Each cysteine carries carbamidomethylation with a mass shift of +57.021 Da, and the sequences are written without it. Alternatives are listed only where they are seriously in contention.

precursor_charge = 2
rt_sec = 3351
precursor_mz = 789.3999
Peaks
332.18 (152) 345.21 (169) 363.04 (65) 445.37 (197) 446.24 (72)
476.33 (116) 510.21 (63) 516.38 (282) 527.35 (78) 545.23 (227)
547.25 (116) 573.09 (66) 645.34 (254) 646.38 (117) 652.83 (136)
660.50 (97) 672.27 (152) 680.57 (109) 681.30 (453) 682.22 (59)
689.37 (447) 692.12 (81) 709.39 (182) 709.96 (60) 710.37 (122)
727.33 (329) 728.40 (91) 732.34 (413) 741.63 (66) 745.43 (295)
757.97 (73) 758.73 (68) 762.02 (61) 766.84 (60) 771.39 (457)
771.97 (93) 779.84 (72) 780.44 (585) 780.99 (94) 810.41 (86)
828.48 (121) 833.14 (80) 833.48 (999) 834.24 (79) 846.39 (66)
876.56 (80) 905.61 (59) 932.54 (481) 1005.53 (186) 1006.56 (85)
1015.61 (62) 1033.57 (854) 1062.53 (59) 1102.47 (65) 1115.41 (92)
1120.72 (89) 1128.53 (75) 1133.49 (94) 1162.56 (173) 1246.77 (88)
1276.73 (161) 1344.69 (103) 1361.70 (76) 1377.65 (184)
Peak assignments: y4 at 332.18, y5 at 445.37, y5 iso1 at 446.24, y6 at 516.38, b5-H2O at 527.35, b5 at 545.23, y7 at 645.34, y14++ at 689.37, b7-H2O at 727.33, y8 at 732.34, b7 at 745.43, precursor-H2O++ at 780.44, b8-H2O at 828.48, y9 at 833.48, b8 at 846.39, y10 at 932.54, y11-H2O at 1015.61, y11 at 1033.57, b10 at 1062.53, b11 at 1133.49, y12 at 1162.56, b12 at 1246.77, y13 at 1276.73, y14 at 1377.65
Match: TVTNETVTSEALGGAK [very high, 99%]
Modified residues: none | Molecular formula: C65H112N18O27 | Monoisotopic mass: 1576.7944 Da | Matched intensity: 60% | Bonds covered: 11 of 15 | Protein: Propionyl-CoA carboxylase beta chain, mitochondrial (AB1Y20_017052, A0AB34I8V5) | Protein positions: 226-241 | Observed mass: 1576.785 Da

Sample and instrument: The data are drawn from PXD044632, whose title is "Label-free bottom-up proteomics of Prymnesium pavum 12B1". Taxon: Prymnesium parvum. Sample details: strain: 12B1; material: lyophilized cell pellet; extract: tryptic peptides (urea/SDS lysate). For digestion, trypsin was used. Instrument: Orbitrap Fusion, CID. Fragment masses are of low resolution, good to about 0.5 m/z.